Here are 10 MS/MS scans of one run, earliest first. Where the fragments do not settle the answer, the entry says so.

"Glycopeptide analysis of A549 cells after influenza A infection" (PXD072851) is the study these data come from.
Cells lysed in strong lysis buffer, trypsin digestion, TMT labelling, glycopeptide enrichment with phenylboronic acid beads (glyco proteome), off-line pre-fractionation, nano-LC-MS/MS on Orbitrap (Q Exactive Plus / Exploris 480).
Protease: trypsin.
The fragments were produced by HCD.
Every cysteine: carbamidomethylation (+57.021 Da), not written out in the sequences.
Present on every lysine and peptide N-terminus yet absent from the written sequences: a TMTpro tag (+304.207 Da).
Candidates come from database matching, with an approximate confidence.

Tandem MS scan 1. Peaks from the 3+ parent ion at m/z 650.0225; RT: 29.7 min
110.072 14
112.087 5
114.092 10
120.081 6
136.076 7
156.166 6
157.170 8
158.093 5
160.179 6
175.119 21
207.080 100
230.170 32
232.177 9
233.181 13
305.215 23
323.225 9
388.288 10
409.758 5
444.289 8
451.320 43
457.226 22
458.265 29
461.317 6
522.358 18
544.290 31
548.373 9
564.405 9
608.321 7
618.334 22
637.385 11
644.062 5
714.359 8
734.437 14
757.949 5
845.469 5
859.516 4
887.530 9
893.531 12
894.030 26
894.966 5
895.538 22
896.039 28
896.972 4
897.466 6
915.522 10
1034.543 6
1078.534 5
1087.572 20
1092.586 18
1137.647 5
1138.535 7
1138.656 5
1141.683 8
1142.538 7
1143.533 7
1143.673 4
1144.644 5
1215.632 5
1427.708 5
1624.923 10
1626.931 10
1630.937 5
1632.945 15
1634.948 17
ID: no reliable match
Precursor neutral mass: 1947.046 Da

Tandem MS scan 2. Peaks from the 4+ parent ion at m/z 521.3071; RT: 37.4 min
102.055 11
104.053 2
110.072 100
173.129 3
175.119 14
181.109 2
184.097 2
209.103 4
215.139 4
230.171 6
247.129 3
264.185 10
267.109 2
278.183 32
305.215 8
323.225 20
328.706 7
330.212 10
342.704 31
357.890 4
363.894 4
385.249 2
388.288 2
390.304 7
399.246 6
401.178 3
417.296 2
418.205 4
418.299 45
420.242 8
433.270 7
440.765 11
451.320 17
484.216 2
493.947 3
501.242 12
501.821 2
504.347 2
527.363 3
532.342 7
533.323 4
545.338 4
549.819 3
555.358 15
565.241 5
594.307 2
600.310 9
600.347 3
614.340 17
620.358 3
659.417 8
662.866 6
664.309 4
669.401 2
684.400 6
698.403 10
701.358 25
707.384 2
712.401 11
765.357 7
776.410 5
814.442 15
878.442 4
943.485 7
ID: unassigned
Precursor neutral mass: 2081.199 Da

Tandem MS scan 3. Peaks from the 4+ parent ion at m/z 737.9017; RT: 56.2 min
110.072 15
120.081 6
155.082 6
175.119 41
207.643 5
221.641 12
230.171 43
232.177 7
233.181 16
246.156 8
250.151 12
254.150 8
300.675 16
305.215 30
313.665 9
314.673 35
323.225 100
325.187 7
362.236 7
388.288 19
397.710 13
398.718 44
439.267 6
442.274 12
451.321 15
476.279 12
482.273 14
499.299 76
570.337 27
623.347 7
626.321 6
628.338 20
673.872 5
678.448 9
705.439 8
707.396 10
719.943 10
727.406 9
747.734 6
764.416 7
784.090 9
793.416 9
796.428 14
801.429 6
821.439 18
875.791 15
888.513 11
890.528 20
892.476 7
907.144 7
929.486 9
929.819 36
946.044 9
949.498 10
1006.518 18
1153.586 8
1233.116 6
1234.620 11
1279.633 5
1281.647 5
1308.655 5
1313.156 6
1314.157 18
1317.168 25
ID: unassigned
Precursor neutral mass: 2947.578 Da

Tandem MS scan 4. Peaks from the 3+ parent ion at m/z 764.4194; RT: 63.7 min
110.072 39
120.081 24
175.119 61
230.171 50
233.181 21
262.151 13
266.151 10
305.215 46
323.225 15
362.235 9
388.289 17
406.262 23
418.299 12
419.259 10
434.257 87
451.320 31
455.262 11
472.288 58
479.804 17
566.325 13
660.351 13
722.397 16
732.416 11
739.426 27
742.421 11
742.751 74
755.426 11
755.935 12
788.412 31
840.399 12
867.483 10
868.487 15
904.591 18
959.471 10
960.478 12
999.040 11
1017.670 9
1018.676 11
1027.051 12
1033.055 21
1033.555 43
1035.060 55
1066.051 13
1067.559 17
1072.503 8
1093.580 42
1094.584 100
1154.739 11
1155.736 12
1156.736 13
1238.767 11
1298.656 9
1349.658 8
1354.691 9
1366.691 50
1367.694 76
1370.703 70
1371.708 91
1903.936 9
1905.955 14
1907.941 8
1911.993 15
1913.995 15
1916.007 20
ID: unidentified
Precursor neutral mass: 2290.236 Da

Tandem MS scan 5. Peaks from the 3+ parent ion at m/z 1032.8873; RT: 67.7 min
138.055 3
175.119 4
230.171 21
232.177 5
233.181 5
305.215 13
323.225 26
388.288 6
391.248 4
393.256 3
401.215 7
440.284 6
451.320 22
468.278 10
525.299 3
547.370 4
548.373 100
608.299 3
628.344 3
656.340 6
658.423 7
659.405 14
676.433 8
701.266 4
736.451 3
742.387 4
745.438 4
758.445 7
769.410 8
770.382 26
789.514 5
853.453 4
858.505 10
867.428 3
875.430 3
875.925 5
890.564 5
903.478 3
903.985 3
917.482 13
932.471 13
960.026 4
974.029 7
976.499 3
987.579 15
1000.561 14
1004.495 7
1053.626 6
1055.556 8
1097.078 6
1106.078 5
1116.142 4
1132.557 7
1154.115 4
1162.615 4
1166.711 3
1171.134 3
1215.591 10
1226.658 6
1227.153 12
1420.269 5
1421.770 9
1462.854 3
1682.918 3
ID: unknown
Precursor neutral mass: 3095.640 Da

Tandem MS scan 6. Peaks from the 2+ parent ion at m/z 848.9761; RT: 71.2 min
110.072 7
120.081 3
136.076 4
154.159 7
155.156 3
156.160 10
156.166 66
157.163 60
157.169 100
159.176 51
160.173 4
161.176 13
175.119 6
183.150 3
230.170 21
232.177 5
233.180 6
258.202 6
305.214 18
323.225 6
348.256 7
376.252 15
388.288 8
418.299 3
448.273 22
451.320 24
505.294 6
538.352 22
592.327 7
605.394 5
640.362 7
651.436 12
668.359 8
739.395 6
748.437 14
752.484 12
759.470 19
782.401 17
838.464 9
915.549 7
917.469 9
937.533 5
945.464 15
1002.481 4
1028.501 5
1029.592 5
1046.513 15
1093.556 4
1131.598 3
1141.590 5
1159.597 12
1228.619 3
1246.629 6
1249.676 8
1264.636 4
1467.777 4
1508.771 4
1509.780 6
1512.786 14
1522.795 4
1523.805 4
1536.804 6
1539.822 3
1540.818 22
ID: no reliable match
Precursor neutral mass: 1695.938 Da
A peptide near this m/z would explain some peaks: ATDFVVPGPGK/2 at m/z 848.50, with y1 451.32, b3 592.33, y3 605.39, b4 739.40, y5 759.47, b5 838.46, b6 937.53

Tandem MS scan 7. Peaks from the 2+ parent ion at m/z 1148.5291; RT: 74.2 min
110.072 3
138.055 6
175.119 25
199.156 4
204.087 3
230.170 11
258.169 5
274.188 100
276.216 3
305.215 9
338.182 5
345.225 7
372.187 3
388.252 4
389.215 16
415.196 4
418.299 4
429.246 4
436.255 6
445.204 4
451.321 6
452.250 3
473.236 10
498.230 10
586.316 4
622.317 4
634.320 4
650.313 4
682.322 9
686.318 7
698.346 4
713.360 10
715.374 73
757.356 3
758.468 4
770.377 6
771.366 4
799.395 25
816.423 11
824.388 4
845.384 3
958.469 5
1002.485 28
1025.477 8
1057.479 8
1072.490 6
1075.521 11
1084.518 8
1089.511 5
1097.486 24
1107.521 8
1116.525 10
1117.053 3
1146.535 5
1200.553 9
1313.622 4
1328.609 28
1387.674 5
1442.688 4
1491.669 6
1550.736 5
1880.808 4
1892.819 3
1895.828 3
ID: no peptide assigned
Precursor neutral mass: 2295.044 Da

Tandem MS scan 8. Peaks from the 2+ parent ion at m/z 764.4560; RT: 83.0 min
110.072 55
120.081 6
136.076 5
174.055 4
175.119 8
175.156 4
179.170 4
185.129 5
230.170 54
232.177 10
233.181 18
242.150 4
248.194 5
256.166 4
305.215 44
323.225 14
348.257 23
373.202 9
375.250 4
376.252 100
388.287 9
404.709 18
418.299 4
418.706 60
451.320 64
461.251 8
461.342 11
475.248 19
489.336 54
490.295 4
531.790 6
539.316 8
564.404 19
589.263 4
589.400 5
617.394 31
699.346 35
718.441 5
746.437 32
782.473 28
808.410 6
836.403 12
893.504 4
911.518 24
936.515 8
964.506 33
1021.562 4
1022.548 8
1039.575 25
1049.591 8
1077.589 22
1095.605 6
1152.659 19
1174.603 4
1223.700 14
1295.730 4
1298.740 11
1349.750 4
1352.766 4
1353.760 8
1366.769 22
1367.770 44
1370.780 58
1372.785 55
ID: AGALEM[Oxidation]ALK
Match confidence: tentative
Close rivals: none
Precursor neutral mass: 1526.897 Da
Peak annotations:
* 376.25 = b1
* 451.32 = y1
* 305.22 = tag ion
* 964.51 = b7
* 746.44 = b5
* 617.39 = b4
* 782.47 = y4
* 911.52 = y5
* 348.26 = a1
* 1077.59 = b8
* 1152.66 = y8
* 564.40 = y2
* 936.52 = a7
* 1049.59 = a8
* 539.32 = y7-H2O++
* 589.40 = a4
* 718.44 = a5
* 242.15 = internal GAL
* 893.50 = y5-H2O

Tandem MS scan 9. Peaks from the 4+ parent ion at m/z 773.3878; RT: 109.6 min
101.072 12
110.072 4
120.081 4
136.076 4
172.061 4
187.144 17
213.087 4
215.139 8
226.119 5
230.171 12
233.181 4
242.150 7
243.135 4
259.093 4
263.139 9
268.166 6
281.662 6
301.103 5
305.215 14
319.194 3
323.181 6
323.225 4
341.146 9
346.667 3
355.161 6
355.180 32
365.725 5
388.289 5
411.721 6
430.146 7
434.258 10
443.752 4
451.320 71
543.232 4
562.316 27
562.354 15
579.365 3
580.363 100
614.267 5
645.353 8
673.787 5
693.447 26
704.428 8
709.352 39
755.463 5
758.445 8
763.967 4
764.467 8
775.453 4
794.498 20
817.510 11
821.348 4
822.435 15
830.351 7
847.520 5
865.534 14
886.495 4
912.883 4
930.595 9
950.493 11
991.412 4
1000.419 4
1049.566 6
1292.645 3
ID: no reliable match
Precursor neutral mass: 3089.522 Da

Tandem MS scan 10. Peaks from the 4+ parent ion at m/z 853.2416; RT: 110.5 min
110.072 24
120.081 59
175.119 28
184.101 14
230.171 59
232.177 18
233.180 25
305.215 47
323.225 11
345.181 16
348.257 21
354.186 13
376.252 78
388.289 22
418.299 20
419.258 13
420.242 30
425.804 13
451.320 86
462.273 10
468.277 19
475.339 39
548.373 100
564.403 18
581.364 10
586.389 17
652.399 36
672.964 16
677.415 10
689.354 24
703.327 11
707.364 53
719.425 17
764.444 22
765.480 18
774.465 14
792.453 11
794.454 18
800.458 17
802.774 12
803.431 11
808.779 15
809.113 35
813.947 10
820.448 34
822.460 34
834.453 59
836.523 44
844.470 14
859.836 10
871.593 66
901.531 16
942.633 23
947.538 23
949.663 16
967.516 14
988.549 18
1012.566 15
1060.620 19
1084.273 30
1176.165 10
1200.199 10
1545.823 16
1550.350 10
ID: no confident match
Precursor neutral mass: 3408.937 Da
A peptide near this m/z would explain some peaks: YLAIAPPIIK/2 at m/z 854.06, with y1 451.32, y2 564.40, b2 581.36, b3 652.40, b4 765.48, b5 836.52, y5 871.59, y6 942.63